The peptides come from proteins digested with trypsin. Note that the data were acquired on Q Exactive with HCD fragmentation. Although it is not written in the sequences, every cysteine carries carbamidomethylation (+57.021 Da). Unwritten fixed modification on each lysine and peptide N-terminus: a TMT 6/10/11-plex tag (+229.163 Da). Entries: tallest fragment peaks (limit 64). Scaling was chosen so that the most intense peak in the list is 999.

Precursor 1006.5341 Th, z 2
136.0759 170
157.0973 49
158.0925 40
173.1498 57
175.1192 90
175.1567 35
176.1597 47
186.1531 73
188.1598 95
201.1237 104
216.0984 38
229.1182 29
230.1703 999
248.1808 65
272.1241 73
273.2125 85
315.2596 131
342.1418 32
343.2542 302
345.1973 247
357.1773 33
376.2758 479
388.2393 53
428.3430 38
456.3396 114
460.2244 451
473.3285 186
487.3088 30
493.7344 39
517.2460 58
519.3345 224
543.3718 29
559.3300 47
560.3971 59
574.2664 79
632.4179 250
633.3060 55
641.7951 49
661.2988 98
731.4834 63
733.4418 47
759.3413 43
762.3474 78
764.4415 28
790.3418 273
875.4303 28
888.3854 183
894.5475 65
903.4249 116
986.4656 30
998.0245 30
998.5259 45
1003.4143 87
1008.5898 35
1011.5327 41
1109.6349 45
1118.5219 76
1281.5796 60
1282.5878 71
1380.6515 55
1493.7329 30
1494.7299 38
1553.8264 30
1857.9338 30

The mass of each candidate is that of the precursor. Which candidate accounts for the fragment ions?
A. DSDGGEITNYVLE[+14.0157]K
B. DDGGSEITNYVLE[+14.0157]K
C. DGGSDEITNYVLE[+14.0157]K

Pick B, DDGGSEITNYVLE[+14.0157]K. Matched fragment ions of the b and y series: 15 for A, 18 for B and 16 for C.

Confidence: probable
Ion assignments:
- Y immonium, 136.0759
- int(TN), 216.0984
- whole tag, 230.1703
- b1+, 345.1973
- y1+, 376.2758
- b2+, 460.2244
- b3+, 517.2460
- y2+, 519.3345
- b4+, 574.2664
- y3+, 632.4179
- a5+, 633.3060
- b5+, 661.2988
- y4+, 731.4834
- a6+, 762.3474
- b6+, 790.3418
- a7+, 875.4303
- y5+, 894.5475
- b7+, 903.4249
- b8-H2O+, 986.4656
- precursor-NH3++, 998.0245
- precursor-NH3++ 13C, 998.5259
- y6+, 1008.5898
- y7+, 1109.6349
- b9+, 1118.5219
- b10+, 1281.5796
- b10+ 13C, 1282.5878
- b11+, 1380.6515
- b12+, 1493.7329
- b12+ 13C, 1494.7299